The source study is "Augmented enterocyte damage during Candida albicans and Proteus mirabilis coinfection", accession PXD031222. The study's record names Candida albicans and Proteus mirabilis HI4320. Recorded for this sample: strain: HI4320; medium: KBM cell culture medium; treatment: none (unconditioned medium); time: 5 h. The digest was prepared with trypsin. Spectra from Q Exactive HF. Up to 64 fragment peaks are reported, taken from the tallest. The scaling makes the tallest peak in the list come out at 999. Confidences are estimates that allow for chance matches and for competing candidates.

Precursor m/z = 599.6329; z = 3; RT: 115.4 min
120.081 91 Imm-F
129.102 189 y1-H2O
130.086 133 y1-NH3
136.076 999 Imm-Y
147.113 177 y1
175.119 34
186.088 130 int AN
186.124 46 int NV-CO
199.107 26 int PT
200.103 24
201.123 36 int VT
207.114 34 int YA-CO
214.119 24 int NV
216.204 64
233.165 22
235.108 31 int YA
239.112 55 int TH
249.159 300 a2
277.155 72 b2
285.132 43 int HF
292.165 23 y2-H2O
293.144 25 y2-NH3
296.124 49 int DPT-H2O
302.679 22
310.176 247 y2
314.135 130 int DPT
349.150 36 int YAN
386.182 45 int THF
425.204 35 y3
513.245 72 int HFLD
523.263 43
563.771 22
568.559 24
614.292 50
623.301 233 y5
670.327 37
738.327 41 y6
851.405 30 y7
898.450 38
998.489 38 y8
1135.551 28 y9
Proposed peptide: LYANVTHFLDPTDYK
Confidence: 0.99
Other contenders: none
Modifications: none
Theoretical neutral mass: 1795.8781 Da
Matched intensity: 90%
Bond coverage: 9 of 14
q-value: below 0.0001
Species: Proteus mirabilis
Neutral mass: 1795.877 Da